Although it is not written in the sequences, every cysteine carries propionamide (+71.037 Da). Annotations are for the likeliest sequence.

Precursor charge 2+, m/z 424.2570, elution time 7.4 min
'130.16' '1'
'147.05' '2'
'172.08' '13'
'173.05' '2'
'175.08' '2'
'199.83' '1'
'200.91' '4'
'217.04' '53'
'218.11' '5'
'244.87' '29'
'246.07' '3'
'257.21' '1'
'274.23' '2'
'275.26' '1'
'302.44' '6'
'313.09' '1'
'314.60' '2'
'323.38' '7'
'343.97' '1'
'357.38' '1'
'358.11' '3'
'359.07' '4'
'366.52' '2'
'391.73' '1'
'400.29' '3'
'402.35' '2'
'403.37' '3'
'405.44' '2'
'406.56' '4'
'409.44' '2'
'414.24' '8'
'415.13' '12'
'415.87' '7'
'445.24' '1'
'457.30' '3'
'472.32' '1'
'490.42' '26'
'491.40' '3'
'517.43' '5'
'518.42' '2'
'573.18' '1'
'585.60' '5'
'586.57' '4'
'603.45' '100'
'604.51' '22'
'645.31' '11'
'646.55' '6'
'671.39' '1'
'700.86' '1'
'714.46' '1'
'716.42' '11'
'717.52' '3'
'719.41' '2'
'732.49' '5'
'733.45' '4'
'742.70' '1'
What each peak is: 147.05 (y1), 403.37 (y3), 490.42 (y4), 603.45 (y5), 716.42 (y6), 244.87 (b2), 358.11 (b3), 217.04 (a2), 415.13 (precursor-18^2), 491.40 (y4 13C), 604.51 (y5 13C), 717.52 (y6 13C)
Peptide matches:
1. MIISQKK, confident
Chemical formula: C37H70N10O10S | Theoretical neutral mass: 846.4997 Da | Precursor mass error: -0.3 ppm | Backbone bonds with an ion: 5 of 6 | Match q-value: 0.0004 | Protein: 5,10-methylenetetrahydrofolate reductase (CPZ25_011930, A0A4P9C970) | Organism: Eubacterium maltosivorans | Precursor neutral mass: 846.499 Da

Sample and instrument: Origin (species): Eubacterium maltosivorans. Recorded for this sample: material: cells; time: late exponential phase. Cleaved with trypsin. Fragmentation: CID; instrument: LTQ Orbitrap. The fragment scans are low resolution (about ±0.5 m/z).